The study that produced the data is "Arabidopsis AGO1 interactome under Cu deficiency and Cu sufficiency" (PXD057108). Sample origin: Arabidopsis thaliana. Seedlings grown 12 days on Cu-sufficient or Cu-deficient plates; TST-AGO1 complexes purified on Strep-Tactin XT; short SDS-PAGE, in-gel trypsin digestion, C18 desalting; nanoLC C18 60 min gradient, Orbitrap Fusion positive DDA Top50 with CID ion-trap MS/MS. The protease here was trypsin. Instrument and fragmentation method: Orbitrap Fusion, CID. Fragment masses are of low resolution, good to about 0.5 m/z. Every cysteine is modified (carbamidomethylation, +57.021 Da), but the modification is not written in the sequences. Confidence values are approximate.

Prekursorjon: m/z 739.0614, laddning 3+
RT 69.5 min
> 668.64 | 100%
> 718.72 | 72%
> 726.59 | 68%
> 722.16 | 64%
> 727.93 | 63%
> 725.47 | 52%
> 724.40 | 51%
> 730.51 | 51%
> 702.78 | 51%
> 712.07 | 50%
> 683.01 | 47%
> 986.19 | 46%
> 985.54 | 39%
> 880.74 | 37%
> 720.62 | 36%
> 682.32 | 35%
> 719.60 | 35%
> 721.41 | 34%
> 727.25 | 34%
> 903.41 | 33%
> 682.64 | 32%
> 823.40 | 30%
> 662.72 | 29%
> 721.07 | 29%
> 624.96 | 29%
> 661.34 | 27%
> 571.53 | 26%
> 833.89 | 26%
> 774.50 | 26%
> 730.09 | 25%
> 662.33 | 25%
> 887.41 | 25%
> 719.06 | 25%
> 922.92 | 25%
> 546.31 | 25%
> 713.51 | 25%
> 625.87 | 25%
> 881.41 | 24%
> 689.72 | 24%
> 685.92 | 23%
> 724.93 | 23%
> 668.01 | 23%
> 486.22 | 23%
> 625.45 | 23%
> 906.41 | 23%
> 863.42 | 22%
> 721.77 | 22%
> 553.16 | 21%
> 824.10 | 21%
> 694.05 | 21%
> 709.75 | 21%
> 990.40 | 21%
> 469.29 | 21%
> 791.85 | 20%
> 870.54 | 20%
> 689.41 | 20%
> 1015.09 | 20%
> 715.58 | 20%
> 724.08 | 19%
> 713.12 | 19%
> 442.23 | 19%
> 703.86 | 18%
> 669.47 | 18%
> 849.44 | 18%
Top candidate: AALSVEPVLPSFTEIDSGNLR [fairly confident, 90%]
Intensity explained: 15%
Backbone bonds with an ion: 5 of 20
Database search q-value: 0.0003
Neutral mass: 2214.162 Da
Peaks accounted for:
  546.31 y_5
  571.53 b_6
  661.34 y_6
  668.64 y_12 2+ or b_7
  774.50 y_7 or y_14 2+
  823.40 y_15 2+
  880.74 b_9
  903.41 y_8